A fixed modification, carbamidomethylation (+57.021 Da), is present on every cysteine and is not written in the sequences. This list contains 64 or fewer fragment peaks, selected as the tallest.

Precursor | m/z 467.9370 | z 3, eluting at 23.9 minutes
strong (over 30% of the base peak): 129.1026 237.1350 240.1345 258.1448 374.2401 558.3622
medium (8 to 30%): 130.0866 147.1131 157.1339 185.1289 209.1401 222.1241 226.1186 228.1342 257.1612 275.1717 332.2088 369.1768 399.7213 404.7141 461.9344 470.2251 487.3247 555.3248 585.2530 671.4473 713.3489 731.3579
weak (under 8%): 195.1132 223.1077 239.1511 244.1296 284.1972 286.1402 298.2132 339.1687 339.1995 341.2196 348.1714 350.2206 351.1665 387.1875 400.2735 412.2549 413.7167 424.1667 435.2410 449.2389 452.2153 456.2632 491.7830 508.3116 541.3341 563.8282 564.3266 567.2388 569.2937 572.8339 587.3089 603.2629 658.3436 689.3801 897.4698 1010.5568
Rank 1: EKETDKIAIVQK
How sure: 99%
PTMs: none; Chemical formula: C61H108N16O21; Precursor mass error: +1.2 ppm; Matched intensity: 73%; Backbone bonds with an ion: 9 of 11; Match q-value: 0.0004; Taxon: Homo sapiens; Measured neutral mass: 1400.789 Da
Peak identities: y1 = 147.1131 | y2 = 275.1717 | y3 = 374.2401 | y4 = 487.3247 | y5 = 558.3622 | y6 = 671.4473 | y7++ = 400.2735 | y9++ = 508.3116 | y10++ = 572.8339 | b2 = 258.1448 | b3 = 387.1875 | b5 = 603.2629 | b6 = 731.3579 | y1-H2O = 129.1026 | y1-NH3 = 130.0866 | y2-H2O = 257.1612 | y5-NH3 = 541.3341 | y10-H2O++ = 563.8282 | b2-H2O = 240.1345 | b3-H2O = 369.1768 | b4-H2O = 470.2251 | b5-H2O = 585.2530 | b6-H2O = 713.3489 | b7-H2O++ = 413.7167 | b8-H2O = 897.4698 | b8-H2O++ = 449.2389 | b9-H2O = 1010.5568 | prec-H2O+++ = 461.9344 | internal-IA-CO = 157.1339 | internal-IA = 185.1289 | internal-VQ = 228.1342 | internal-DK = 244.1296 | internal-AIV = 284.1972 | internal-IAI = 298.2132 | internal-IVQ = 341.2196 | internal-AIVQ = 412.2549 | y10-H2O++ isotope = 564.3266

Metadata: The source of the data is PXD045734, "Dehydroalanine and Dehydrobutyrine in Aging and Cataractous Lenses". The sample material stems from Homo sapiens. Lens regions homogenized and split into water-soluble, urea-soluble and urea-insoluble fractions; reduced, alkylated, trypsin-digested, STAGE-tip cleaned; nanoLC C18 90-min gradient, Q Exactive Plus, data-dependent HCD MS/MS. Conditions of this sample: material: lens fiber cells; extract: urea-insoluble fraction. Cleaved with trypsin. For these spectra the fragmentation method was HCD.